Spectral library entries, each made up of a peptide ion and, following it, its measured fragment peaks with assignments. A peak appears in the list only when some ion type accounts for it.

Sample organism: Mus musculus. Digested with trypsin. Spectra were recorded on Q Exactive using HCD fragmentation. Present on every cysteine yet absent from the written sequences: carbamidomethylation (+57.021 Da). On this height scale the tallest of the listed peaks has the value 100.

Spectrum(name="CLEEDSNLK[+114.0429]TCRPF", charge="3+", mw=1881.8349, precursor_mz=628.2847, peakList=[(133.043, 19, "a1"), (202.082, 4, "internal SN"), (246.127, 100, "a2"), (263.138, 23, "y2"), (274.121, 20, "b2"), (317.107, 2, "internal DSN"), (403.162, 15, "b3"), (418.187, 14, "internal TCR"), (419.239, 11, "y3"), (461.732, 12, "y6++"), (518.271, 4, "y7++"), (579.270, 28, "y4"), (647.235, 4, "b5"), (680.317, 94, "y5"), (796.368, 4, "y12-H2O++"), (922.458, 41, "y6"), (961.405, 3, "b8"), (1035.532, 8, "y7"), (1149.576, 4, "y8")])
Estimated confidence: confident

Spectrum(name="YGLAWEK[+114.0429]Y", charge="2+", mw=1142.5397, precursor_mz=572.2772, peakList=[(84.045, 7, "immonium E-H2O"), (86.097, 100, "immonium L/I"), (102.055, 6, "immonium E"), (136.076, 65, "immonium Y"), (143.117, 2, "internal GL-CO"), (157.133, 2, "internal LA-CO"), (159.091, 7, "immonium W"), (171.112, 5, "internal GL"), (182.081, 15, "y1"), (185.128, 2, "internal LA"), (193.097, 3, "a2"), (221.092, 23, "b2"), (242.149, 2, "internal GLA"), (258.122, 3, "internal AW"), (316.130, 2, "internal WE"), (334.176, 12, "b3"), (354.176, 8, "internal EK[+114.0429]-H2O"), (372.186, 8, "internal EK[+114.0429]"), (377.217, 3, "a4"), (387.165, 2, "internal AWE"), (405.213, 6, "b4"), (424.219, 29, "y2"), (535.249, 3, "y3-H2O"), (553.258, 3, "y3"), (558.268, 7, "internal WEK[+114.0429]"), (591.293, 3, "b5"), (629.299, 3, "internal AWEK[+114.0429]"), (810.371, 2, "y5")])
Estimated confidence: confident

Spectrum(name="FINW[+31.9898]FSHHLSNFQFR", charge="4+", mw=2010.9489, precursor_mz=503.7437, peakList=[(158.093, 11, "y1-NH3"), (159.091, 6, "immonium W"), (175.119, 32, "y1"), (225.098, 7, "internal SH"), (233.164, 100, "a2"), (251.150, 8, "internal HL"), (261.159, 15, "b2"), (275.123, 7, "internal HH"), (305.160, 9, "y2-NH3"), (322.186, 67, "y2"), (333.119, 16, "internal NW[+31.9898]"), (362.157, 6, "internal SHH"), (433.218, 28, "y3-NH3"), (450.245, 61, "y3"), (509.224, 5, "internal FSHH"), (516.255, 6, "y8-NH3++"), (524.767, 10, "y8++"), (551.250, 11, "b8++"), (597.313, 24, "y4"), (607.790, 6, "b9++"), (636.812, 8, "y10++"), (642.298, 8, "b10-H2O++"), (651.306, 7, "b10++"), (694.327, 7, "y5-NH3"), (699.317, 8, "b11-H2O++"), (701.836, 6, "y11-NH3++"), (708.324, 14, "b11++"), (710.350, 12, "y11++"), (711.355, 21, "y5"), (781.361, 10, "y6-NH3"), (798.387, 24, "y6"), (810.869, 7, "y12-NH3++"), (811.371, 9, "y12-NH3++ M+1"), (819.383, 7, "y12++"), (867.892, 7, "y13-NH3++"), (876.403, 10, "y13++"), (894.444, 7, "y7-NH3"), (911.471, 19, "y7"), (1031.502, 6, "y8-NH3"), (1048.528, 13, "y8")])
Estimated confidence: probable

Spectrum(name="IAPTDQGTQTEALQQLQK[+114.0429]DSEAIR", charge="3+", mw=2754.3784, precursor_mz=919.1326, peakList=[(199.108, 18, "internal PT"), (242.149, 14, "internal LQ"), (257.124, 9, "internal QQ"), (288.202, 8, "y2"), (296.124, 11, "internal PTD-H2O"), (314.134, 32, "internal PTD"), (359.239, 21, "y3"), (370.206, 7, "internal LQQ"), (442.191, 19, "internal PTDQ"), (488.282, 9, "y4"), (522.258, 11, "y8-NH3++"), (530.775, 7, "y8++"), (575.314, 37, "y5"), (587.312, 15, "y9++"), (600.262, 8, "internal PTDQGT"), (642.837, 14, "y10-NH3++"), (690.340, 57, "y6"), (706.367, 11, "y11-H2O++"), (706.864, 14, "y11-NH3++"), (771.909, 7, "y12++"), (807.436, 8, "y13++"), (857.759, 100, "y22+++"), (881.438, 11, "y23+++"), (922.476, 8, "y15++"), (932.479, 51, "y7"), (986.506, 7, "y16++"), (1043.510, 10, "y8-NH3"), (1060.537, 82, "y8"), (1065.541, 22, "y18++"), (1121.049, 10, "y19-NH3++"), (1124.514, 11, "b11-H2O"), (1129.572, 8, "y19++"), (1142.525, 21, "b11"), (1173.620, 54, "y9"), (1187.091, 12, "y20++"), (1213.564, 8, "b12"), (1277.620, 7, "y22-NH3++"), (1284.659, 10, "y10-NH3"), (1286.138, 28, "y22++"), (1301.681, 43, "y10"), (1412.721, 11, "y11-NH3"), (1429.736, 31, "y11"), (1542.815, 13, "y12"), (1613.872, 14, "y13")])
Estimated confidence: confident